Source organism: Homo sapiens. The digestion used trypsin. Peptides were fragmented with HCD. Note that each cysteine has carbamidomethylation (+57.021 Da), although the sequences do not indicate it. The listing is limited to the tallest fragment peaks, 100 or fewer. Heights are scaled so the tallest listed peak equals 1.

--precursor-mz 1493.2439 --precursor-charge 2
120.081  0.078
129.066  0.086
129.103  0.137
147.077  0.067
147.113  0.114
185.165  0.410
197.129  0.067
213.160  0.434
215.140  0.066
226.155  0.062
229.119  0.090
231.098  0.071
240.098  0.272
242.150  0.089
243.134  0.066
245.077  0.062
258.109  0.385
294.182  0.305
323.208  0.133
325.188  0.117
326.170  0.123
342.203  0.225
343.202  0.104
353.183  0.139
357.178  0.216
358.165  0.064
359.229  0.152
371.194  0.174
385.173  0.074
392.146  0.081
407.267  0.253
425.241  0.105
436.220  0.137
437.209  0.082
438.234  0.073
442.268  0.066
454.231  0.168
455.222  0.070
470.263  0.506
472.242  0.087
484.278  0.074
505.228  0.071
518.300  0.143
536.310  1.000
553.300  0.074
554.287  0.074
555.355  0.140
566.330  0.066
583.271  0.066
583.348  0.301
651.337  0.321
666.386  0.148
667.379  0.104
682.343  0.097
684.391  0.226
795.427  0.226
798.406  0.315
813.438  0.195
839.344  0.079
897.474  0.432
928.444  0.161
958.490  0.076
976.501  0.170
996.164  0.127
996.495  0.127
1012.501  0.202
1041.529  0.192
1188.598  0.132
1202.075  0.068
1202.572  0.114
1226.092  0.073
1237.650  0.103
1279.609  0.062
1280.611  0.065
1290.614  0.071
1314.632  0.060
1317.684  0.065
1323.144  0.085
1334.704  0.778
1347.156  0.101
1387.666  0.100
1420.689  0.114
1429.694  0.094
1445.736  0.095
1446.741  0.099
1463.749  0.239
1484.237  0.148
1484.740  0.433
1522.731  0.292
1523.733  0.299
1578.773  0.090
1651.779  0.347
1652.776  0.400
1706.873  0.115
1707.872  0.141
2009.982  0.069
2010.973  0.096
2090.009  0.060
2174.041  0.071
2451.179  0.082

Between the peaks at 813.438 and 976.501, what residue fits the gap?
The two peaks differ by 163.063; this matches tyrosine (Y), residue mass 163.063.

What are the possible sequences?
LVEQLTEYSTDKDEPPKDVFDELFK
Confidence: 0.99

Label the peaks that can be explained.
ion	m/z
F immonium	120.081
y1-H2O	129.103
y1	147.113
a2	185.165
internal LT-H2O	197.129
b2	213.160
internal LT	215.140
internal PK	226.155
internal VE	229.119
internal TE	231.098
internal EQ-H2O	240.098
internal QL	242.150
internal EL	243.134
internal DE	245.077
internal EQ	258.109
y2	294.182
internal PPK	323.208
b3	342.203
internal EQL-H2O	353.183
internal VEQ	357.178
internal DEL	358.165
internal EQL	371.194
internal FDE	392.146
y3	407.267
internal PPKD	438.234
a4	442.268
b4	470.263
internal EQLT	472.242
internal FDEL	505.228
y4-H2O	518.300
y4	536.310
a5	555.355
b5	583.348
y5	651.337
b6-H2O	666.386
b6	684.391
b7-H2O	795.427
y6	798.406
b7	813.438
y7	897.474
b8-H2O	958.490
b8	976.501
y17-H2O++	996.495
y8	1012.501
y20++	1202.075
y20++ isotope	1202.572
y10	1237.650
b11	1279.609
b11 isotope	1280.611
y11-NH3	1317.684
y11	1334.704
y12-H2O	1445.736
y12-H2O isotope	1446.741
y12	1463.749
precursor-H2O++	1484.237
precursor-H2O++ isotope	1484.740
b13	1522.731
b13 isotope	1523.733
y13	1578.773
b14	1651.779
b14 isotope	1652.776
y14	1706.873
y14 isotope	1707.872
y17	2009.982
y17 isotope	2010.973

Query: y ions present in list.
y1, y2, y3, y4, y5, y6, y7, y8, y10, y11, y12, y13, y14, y17 and y20.